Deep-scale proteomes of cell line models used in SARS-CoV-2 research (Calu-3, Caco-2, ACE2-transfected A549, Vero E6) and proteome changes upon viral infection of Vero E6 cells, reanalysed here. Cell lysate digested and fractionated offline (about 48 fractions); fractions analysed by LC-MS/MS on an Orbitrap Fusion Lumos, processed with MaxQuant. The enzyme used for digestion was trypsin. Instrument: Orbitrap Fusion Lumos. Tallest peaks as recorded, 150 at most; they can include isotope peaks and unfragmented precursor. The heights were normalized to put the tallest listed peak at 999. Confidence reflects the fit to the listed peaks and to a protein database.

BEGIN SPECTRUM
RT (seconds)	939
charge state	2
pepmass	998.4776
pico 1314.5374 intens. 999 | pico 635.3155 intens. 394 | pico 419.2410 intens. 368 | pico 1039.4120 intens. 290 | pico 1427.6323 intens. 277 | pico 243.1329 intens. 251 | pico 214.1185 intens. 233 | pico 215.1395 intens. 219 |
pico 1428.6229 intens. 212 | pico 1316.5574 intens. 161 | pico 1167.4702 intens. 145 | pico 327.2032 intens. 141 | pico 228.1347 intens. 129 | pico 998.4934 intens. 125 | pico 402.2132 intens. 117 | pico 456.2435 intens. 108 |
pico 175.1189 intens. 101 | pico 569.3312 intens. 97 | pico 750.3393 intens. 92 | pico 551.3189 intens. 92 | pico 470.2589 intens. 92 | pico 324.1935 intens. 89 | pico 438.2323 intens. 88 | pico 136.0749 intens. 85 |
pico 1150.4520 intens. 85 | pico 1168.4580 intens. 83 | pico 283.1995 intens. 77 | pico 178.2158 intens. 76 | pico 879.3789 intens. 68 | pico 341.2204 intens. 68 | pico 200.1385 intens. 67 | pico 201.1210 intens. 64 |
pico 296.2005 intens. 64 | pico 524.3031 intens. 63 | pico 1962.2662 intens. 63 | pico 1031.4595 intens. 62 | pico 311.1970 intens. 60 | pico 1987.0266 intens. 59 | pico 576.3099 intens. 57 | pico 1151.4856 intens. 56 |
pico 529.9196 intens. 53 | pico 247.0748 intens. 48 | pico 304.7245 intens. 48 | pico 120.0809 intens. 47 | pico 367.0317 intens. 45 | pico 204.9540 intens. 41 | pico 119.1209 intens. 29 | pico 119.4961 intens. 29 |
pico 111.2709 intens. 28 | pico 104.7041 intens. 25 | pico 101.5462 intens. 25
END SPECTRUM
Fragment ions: 175.1189 is y(1); 419.2410 is y(3); 635.3155 is y(5); 750.3393 is y(6); 879.3789 is y(7); 1039.4120 is y(8); 1167.4702 is y(9); 1314.5374 is y(10); 1427.6323 is y(11); 243.1329 is b(2); 456.2435 is b(4); 569.3312 is b(5); 402.2132 is y(3)-17; 1150.4520 is y(9)-17; 324.1935 is b(3)-18; 438.2323 is b(4)-18; 551.3189 is b(5)-18; 215.1395 is a(2); 200.1385 is int(NL-28); 214.1185 is int(VN); 228.1347 is int(NL); 327.2032 is int(LVN); 120.0809 is immonium F
What it could be: {"ELVNLIFQC(+57.02)EDSEPFR": "confident, 99%"}
Mods: carbamidomethylation on C9
Chemical formula: C88H134N22O29S
Calculated monoisotopic mass: 1994.9408 Da
Bond coverage: 11 of 15
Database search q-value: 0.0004
Residues the ladder does not order: E1-L2, V3-N4, S12-E13, P14-F15